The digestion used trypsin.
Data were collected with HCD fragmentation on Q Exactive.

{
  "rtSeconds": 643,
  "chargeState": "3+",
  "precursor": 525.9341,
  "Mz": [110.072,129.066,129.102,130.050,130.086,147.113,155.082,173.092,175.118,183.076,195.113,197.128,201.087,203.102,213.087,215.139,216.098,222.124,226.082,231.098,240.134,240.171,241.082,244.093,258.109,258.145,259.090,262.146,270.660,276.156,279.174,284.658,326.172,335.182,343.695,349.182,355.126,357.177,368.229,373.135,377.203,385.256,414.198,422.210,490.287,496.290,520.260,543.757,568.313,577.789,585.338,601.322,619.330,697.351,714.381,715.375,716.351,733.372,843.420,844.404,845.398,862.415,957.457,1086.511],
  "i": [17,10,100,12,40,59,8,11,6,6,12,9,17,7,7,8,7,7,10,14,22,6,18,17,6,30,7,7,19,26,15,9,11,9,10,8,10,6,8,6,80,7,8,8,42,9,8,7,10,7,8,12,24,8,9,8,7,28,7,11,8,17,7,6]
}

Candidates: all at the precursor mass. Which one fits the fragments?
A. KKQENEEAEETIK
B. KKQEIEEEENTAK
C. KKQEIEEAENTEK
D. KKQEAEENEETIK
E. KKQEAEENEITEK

E fits best. Ion matches (b and y): 8 for A, 3 for B, 5 for C, 14 for D and 16 for E.

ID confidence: confident
Fragment assignments: 129.102: b2++ | 377.203: y3 | 147.113: y1 | 490.287: y4 | 130.086: y1-NH3 | 258.145: y2-H2O | 733.372: y6 | 276.156: y2 | 619.330: y5 | 241.082: int EE-H2O | 201.087: int EA | 244.093: int EN | 862.415: y7 | 231.098: int TE | 601.322: y5-H2O | 844.404: y7-H2O | 173.092: int EA-CO | 226.082: int EN-H2O | 568.313: b5-NH3 | 355.126: int EEN-H2O | 714.381: b6 | 284.658: b5-NH3++ | 197.128: int IT-H2O | 496.290: b4-H2O | 215.139: int IT | 520.260: precursor-NH3+++ | 349.182: b6-NH3++ | 697.351: b6-NH3 | 422.210: b7++ | 368.229: b3-NH3 | 585.338: b5 | 543.757: b9++ | 843.420: b7 | 957.457: b8 | 259.090: int EE | 203.102: int TE-CO | 213.087: int TE-H2O | 716.351: y6-NH3 | 385.256: b3 | 216.098: int EN-CO | 357.177: int NEI | 373.135: int EEN | 183.076: int EA-H2O | 1086.511: b9 | 240.171: b2-NH3 | 258.109: int QE